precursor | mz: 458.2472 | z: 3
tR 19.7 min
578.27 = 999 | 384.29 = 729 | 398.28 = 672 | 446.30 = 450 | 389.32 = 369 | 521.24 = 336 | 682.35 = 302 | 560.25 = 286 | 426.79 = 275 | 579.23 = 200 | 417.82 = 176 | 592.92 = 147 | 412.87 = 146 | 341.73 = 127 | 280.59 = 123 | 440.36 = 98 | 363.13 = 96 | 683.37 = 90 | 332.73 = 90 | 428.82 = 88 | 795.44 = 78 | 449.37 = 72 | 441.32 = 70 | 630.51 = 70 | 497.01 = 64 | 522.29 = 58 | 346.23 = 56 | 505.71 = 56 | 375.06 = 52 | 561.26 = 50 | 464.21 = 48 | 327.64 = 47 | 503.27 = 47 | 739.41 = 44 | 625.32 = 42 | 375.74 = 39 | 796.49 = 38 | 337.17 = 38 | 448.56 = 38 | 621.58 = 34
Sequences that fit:
1. IGRGPGSGLGGTSTR, 99%
Modifications: none
Molecular formula: C55H97N21O20
Monoisotopic mass: 1371.7219 Da
Precursor error: -1.5 ppm
Backbone bonds with an ion: 7 of 14
Neutral mass: 1371.720 Da
Assignments:
b8-H2O 2+: 332.73
b8 2+: 341.73
y3: 363.13
b4: 384.29
b9-H2O 2+: 389.32
b9 2+: 398.28
b10-H2O 2+: 417.82
b10 2+: 426.79
y5-H2O: 503.27
b12 2+: 505.71
y5: 521.24
y5 isotope: 522.29
y6-H2O: 560.25
y6: 578.27
y6 isotope: 579.23
y13-H2O 2+: 592.92
b7: 625.32
y14 2+: 630.51
b8: 682.35
b8 isotope: 683.37
b9: 795.44
b9 isotope: 796.49

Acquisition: The proteins had been digested by trypsin. Note that the data were acquired on LTQ Orbitrap Velos with CID fragmentation. Fragment tolerance: 0.5 m/z.